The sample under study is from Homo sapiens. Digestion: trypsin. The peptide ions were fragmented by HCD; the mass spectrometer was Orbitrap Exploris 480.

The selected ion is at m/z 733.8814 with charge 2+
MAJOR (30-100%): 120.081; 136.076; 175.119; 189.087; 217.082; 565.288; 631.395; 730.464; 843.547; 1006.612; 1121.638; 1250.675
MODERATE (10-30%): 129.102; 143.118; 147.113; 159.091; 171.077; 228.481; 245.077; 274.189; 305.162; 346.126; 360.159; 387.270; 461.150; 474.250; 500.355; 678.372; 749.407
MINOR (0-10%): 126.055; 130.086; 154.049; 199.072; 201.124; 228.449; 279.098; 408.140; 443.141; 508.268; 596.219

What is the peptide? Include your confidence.
SEEDYLVMIIVR [firm, 99%]

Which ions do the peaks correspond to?
136.076 immonium Y
175.119 y1
189.087 a2
199.072 b2-H2O
217.082 b2
245.077 internal ED
274.189 y2
279.098 internal DY
346.126 b3
387.270 y3
408.140 internal EDY
443.141 b4-H2O
461.150 b4
500.355 y4
631.395 y5
730.464 y6
843.547 y7
1006.612 y8
1121.638 y9
1250.675 y10

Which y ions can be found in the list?
y1, y2, y3, y4, y5, y6, y7, y8, y9 and y10.